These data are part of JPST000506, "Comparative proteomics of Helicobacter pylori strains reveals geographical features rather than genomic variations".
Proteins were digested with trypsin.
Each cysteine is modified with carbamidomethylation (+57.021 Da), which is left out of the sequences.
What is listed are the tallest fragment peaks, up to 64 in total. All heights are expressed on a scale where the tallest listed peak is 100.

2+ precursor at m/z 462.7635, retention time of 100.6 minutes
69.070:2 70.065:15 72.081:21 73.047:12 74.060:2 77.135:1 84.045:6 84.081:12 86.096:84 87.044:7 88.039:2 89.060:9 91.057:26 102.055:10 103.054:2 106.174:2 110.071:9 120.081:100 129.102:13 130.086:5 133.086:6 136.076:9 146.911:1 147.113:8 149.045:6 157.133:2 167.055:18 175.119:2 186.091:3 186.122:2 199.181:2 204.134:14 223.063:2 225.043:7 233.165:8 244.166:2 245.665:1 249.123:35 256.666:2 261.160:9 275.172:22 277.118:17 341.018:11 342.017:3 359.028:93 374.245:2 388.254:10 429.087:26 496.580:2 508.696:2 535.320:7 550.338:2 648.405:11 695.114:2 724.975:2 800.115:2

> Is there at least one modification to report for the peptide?
No, none to report.

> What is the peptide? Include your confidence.
FELFIAGK
Confidence in the match: 99%

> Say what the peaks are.
y1 at 147.113, y2 at 204.134, y3 at 275.172, y4 at 388.254, y5 at 535.320, y6 at 648.405, b2 at 277.118, y1-H2O at 129.102, y1-NH3 at 130.086, y2-H2O at 186.122, a2 at 249.123, int LF-CO at 233.165, int LF at 261.160, int LFI at 374.245, immonium E-H2O at 84.045, immonium K-NH3 at 84.081, immonium L/I at 86.096, immonium E at 102.055, immonium F at 120.081

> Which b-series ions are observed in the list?
b2.

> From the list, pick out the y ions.
y1, y2, y3, y4, y5 and y6.